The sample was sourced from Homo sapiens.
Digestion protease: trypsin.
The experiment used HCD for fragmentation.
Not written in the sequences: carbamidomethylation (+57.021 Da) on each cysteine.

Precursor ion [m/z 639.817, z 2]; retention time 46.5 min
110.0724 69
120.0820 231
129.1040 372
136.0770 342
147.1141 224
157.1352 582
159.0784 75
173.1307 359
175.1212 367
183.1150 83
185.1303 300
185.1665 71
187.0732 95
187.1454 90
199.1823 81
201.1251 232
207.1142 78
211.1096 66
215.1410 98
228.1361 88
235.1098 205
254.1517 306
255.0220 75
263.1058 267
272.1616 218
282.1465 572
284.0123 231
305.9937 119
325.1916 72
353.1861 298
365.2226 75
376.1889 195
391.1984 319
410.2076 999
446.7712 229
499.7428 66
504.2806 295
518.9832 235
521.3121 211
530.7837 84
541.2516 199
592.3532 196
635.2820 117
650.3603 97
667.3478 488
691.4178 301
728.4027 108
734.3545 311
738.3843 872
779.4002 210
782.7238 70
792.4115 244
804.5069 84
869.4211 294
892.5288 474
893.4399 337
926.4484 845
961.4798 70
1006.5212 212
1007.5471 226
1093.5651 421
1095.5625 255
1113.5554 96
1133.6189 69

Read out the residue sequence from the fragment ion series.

Neutral mass 1277.619 Da (precursor m/z 639.817, 2+).

For the y series, read from the C-terminus and start from water plus a proton (19.018):
y1 175.1212: +156.1034 = R
y3 391.1984: +216.0772 = perhaps D + T, or E + S (order unknown)
y4 504.2806: +113.0822 = L/I
y5 667.3478: +163.0672 = Y
y6 738.3843: +71.0365 = A
y7 869.4211: +131.0368 = M
y8 926.4484: +57.0273 = G
From the last y ion to the intact peptide (MH+): 352.18 = a gap (residues unknown)

The b series goes from the N-terminus, and its starting value is a proton (1.007):
b 211.1096: +210.1023 = a gap (residues unknown)
b 282.1465: +71.0369 = A
b 353.1861: +71.0396 = A
b 410.2076: +57.0215 = G
b 541.2516: +131.0440 = M

These singly charged ions give only part of the sequence: <210.1023>AAGMAYL<216.0772>R. I and L are not distinguished.

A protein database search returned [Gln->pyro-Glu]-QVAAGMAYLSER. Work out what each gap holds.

210.1023: [Gln->pyro-Glu]-QV, 210.100 by calculation
216.0772: SE, 216.075 by calculation
Whole peptide: calculated 1277.607 Da, measured 1277.619.

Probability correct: 0.99
Ion assignments: [(410.2076, "b5"), (738.3843, "y6"), (926.4484, "y8"), (282.1465, "b3"), (667.3478, "y5"), (175.1212, "y1"), (173.1307, "int. LS-CO"), (136.0770, "immonium Y"), (391.1984, "y3"), (254.1517, "a3"), (353.1861, "b4"), (504.2806, "y4"), (869.4211, "y7"), (201.1251, "int. LS"), (235.1098, "int. AY"), (541.2516, "b6"), (183.1150, "a2"), (207.1142, "int. AY-CO"), (325.1916, "a4"), (211.1096, "b2")]